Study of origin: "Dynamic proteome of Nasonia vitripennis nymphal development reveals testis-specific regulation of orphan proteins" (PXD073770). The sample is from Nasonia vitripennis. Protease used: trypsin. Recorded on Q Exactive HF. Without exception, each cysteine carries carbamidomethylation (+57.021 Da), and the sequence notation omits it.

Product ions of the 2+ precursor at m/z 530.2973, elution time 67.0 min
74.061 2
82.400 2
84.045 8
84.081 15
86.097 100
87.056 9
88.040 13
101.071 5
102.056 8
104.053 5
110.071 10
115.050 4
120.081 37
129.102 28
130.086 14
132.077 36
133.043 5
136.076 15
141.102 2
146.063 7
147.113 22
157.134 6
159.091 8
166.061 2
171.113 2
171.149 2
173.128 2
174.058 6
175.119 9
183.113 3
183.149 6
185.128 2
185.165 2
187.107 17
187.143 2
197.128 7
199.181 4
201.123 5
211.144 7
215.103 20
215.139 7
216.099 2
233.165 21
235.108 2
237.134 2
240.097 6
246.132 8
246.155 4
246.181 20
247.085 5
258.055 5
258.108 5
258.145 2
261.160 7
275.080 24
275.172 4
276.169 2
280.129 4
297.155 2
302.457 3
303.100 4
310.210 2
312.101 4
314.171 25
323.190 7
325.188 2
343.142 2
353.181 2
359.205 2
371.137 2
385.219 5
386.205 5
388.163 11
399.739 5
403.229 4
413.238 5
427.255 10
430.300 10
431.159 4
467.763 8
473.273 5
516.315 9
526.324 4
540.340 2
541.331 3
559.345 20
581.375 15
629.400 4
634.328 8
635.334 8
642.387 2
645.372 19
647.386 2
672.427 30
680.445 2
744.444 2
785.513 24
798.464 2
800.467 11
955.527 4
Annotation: {"147.113": "y1", "246.181": "y2", "430.300": "y4", "559.345": "y5", "672.427": "y6", "785.513": "y7", "473.273": "y8++", "275.080": "b2", "388.163": "b3", "129.102": "y1-H2O", "130.086": "y1-NH3", "541.331": "y5-H2O", "258.055": "b2-NH3", "371.137": "b3-NH3", "87.056": "a1", "247.085": "a2", "314.171": "IEA internal", "413.238": "EALV internal", "427.255": "LIEA internal", "84.045": "immonium E-H2O", "84.081": "immonium K-NH3", "86.097": "immonium L/I", "102.056": "immonium E", "133.043": "immonium C(cam)"}
Top hit: NCLIEALVK
Est. probability: 0.99
Mods: only the fixed ones
Calculated mass: 1058.5794 Da
Precursor mass error: +0.6 ppm
Explained intensity: 46%
Organism: Nasonia vitripennis
Neutral mass: 1058.580 Da